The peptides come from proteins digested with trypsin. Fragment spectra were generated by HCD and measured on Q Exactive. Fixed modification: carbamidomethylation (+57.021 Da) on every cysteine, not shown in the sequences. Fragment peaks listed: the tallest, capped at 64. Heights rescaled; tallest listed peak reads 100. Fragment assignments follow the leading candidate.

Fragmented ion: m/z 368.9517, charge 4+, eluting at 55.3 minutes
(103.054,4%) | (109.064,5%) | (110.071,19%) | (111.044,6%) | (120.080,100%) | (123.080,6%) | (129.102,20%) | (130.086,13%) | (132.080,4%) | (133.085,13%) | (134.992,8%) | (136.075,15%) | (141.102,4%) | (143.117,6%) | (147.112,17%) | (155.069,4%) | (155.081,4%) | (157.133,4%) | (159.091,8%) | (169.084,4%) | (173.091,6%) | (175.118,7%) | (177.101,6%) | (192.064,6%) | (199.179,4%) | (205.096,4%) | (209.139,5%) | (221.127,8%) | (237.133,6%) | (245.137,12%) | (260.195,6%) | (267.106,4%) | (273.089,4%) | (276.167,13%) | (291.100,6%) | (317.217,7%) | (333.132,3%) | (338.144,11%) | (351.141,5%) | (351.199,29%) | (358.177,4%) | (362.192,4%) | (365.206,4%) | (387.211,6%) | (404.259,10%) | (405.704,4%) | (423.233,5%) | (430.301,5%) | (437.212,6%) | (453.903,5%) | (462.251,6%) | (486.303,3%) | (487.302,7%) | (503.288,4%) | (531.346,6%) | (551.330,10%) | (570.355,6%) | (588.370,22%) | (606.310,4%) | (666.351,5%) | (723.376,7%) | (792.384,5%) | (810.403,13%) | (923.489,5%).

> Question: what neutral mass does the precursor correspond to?
1471.778 Da = 4 × (m/z − 1.00728).

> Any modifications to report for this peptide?
None.

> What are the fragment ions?
y1 +K at 147.112, y3 +TR at 404.259, y4 +F at 551.330, y4^2+ at 276.167, y5 +D at 666.351, y6 +G at 723.376, y6^2+ at 362.192, y7 +S at 810.403, y7^2+ at 405.704, y8 +L at 923.489, y8^2+ at 462.251, y10^3+ +HV at 387.211, y12^3+ +AE at 453.903, y1-18 at 129.102, y1-17 at 130.086, a2 at 157.133, HV-28 internal at 209.139, HV internal at 237.133, EH internal at 267.106, AEH internal at 338.144, AEHV internal at 437.212, immonium H at 110.071, immonium F at 120.080

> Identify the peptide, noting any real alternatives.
{"IAEHVLSGDFTRK": "firm, 99%"}

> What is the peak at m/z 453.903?
For m/z 453.903, the assignment is y12^3+: the last 12 residues (AEHVLSGDFTRK), charge 3+.

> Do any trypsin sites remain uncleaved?
It contains 1, located after R12.